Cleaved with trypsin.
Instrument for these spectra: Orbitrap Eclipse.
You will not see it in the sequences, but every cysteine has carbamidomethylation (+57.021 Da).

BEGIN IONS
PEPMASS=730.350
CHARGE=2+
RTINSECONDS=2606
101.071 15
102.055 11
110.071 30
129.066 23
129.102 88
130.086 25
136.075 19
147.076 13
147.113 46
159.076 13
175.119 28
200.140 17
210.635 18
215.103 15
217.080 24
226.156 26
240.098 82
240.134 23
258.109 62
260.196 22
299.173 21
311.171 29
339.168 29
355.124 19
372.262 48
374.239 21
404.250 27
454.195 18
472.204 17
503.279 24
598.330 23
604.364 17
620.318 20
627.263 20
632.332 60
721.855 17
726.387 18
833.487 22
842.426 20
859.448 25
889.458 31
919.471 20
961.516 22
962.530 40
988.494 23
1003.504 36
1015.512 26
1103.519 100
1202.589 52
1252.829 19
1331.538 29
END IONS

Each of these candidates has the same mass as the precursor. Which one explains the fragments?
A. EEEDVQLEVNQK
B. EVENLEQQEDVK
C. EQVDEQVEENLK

C, EQVDEQVEENLK. b and y ions matched in the spectrum: 1 for A, 3 for B and 10 for C.

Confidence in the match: 99%
Identified fragments: 1103.519 is y9; 129.102 is y1-H2O; 240.098 is b2-H2O; 258.109 is b2; 1202.589 is y10; 147.113 is y1; 339.168 is b3-H2O; 130.086 is y1-NH3; 859.448 is y7; 503.279 is y4; 988.494 is y8; 260.196 is y2; 374.239 is y3; 842.426 is y7-NH3; 454.195 is b4-H2O; 472.204 is b4; 101.071 is imm. Q; 215.103 is VD internal; 102.055 is a1